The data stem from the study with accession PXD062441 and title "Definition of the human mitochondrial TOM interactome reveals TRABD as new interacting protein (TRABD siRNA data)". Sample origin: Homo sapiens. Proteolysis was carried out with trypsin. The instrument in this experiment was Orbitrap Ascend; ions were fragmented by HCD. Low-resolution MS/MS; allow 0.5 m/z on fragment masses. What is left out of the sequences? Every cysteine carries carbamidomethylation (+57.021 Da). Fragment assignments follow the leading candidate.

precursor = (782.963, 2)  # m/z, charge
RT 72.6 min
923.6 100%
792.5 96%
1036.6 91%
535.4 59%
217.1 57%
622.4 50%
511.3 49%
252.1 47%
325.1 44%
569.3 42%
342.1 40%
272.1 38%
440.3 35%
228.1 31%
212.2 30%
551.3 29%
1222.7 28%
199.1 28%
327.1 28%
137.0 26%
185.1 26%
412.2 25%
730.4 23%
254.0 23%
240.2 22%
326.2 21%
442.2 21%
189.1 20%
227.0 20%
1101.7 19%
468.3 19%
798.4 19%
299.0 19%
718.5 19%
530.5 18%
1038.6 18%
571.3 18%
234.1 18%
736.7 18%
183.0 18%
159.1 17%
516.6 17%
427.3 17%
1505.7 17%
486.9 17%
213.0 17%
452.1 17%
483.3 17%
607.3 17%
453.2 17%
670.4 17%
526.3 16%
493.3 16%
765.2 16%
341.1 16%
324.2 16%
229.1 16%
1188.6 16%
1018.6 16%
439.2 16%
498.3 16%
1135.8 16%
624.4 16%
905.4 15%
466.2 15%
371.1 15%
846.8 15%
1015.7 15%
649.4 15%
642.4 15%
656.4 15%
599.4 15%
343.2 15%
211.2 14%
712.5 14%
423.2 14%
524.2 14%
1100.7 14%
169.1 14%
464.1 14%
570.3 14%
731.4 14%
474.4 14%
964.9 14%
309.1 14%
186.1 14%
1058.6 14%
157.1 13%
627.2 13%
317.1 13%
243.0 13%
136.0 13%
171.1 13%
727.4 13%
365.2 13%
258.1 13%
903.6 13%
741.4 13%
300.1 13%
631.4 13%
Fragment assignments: 212.2 [y2], 325.1 [y3], 535.4 [y5], 622.4 [y6], 792.5 [y8], 923.6 [y9], 1036.6 [y10], 1135.8 [y11], 159.1 [b2], 272.1 [b3], 642.4 [b7], 718.5 [y7-17], 1018.6 [y10-18], 412.2 [b5-18], 511.3 [b6-18], 624.4 [b7-18], 1222.7 [y12 or b13-18]
Hits:
1. SALASVIMGLSPILGK(+8.01)	99%
Calculated monoisotopic mass: 1563.9149 Da
Cleavages seen: 10 of 15
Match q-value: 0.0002
Species: Homo sapiens
Observed mass: 1563.911 Da
Order taken from the database: S1-A2, A4-S5, G9-L10, P12-I13, G15-K16